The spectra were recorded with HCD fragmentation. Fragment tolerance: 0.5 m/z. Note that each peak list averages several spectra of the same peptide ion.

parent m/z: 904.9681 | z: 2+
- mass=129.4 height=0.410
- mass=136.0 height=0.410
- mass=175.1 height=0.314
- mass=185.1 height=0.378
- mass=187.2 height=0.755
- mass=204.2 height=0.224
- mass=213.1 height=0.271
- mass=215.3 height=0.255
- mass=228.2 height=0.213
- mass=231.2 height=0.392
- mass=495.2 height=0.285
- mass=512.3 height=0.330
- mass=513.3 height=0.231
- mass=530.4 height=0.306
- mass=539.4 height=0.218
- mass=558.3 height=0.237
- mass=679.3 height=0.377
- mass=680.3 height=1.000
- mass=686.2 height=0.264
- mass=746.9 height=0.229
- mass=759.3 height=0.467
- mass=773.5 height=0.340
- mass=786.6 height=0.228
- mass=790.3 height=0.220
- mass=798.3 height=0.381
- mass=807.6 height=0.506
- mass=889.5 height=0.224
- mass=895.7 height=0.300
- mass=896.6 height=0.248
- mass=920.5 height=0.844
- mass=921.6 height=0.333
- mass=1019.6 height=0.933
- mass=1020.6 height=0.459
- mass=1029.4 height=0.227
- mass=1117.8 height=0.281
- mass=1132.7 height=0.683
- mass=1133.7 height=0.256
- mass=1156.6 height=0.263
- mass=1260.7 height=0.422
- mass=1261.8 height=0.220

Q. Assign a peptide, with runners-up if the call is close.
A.
* TLGNYQIVFSRPGNDK | 99%

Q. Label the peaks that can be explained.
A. 136.0: Imm-Y, 187.2: a2, 215.3: b2, 512.3: y5-H2O, 530.4: y5, 773.5: y7, 790.3: b7, 798.3: y14²⁺, 889.5: b8, 920.5: y8, 921.6: y8 13C, 1019.6: y9, 1020.6: y9 13C, 1132.7: y10, 1133.7: y10 13C, 1260.7: y11, 1261.8: y11 13C

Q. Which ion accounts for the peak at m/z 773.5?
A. m/z 773.5 is labelled y7, which refers to the last 7 residues (SRPGNDK), charge 1+.

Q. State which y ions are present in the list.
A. y5, y7, y8, y9, y10, y11 and y14.

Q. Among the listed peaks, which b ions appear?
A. b2, b7 and b8.